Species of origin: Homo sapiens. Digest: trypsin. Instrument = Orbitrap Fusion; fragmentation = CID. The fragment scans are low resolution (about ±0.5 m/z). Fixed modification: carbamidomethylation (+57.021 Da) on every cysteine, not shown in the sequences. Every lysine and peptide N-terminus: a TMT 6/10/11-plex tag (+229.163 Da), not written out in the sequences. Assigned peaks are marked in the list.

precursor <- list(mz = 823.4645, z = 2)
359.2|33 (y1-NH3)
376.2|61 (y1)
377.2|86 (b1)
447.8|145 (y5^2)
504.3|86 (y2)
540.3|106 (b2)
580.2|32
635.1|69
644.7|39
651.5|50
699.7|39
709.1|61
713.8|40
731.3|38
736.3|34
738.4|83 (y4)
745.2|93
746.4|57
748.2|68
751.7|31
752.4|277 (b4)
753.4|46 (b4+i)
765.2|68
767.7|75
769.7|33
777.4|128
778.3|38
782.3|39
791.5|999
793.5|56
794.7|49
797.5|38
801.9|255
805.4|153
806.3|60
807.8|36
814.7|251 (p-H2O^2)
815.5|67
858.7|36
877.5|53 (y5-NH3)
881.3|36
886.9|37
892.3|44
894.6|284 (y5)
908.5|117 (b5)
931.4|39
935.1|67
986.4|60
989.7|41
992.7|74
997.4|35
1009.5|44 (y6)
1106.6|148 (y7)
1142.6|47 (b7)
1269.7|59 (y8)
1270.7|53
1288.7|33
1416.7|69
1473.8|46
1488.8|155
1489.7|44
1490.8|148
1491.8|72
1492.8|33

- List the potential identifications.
  FYPDRPHQK - very strong

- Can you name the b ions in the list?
  b1, b2, b4, b5 and b7.